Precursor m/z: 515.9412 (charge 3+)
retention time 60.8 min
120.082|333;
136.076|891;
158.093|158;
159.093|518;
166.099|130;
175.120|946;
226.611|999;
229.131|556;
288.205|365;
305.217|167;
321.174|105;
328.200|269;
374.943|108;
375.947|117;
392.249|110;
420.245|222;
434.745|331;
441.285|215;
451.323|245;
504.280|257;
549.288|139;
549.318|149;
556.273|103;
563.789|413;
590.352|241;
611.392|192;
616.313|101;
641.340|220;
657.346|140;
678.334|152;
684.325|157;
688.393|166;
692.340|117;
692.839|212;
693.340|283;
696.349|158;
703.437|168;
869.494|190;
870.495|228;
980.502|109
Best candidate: (+304.21)-DEEYRNFLR
Estimated confidence: 99%
PTMs: a TMTpro tag on the N-terminus; Molecular formula: C62[13C]7H105N17[15N]2O21; Error: +7.1 ppm; Cleavages seen: 7 of 8; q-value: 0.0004; Protein: cGMP-dependent protein kinase 2 (Prkg2, Q61410); Taxon: Mus musculus; Neutral mass: 1544.802 Da
Peak identities:
- 175.12: y1
- 288.21: y2
- 549.32: y4
- 434.75: y6^2
- 563.79: y8^2
- 420.25: b1
- 549.29: b2
- 678.33: b3
- 556.27: b6^2
- 158.09: y1-NH3
- 688.39: y5-NH3
- 980.50: y7-NH3
- 392.25: a1
- 120.08: F immonium
- 136.08: Y immonium
- 305.22: cleaved tag

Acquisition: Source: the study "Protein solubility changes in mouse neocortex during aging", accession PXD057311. Sampled organism(s): Mus musculus. Sample details: run type: fraction series; material: neocortex; fraction: basic pH fraction 54. Proteins were digested with trypsin. Mass spectrometer Orbitrap Exploris 480, fragmentation HCD.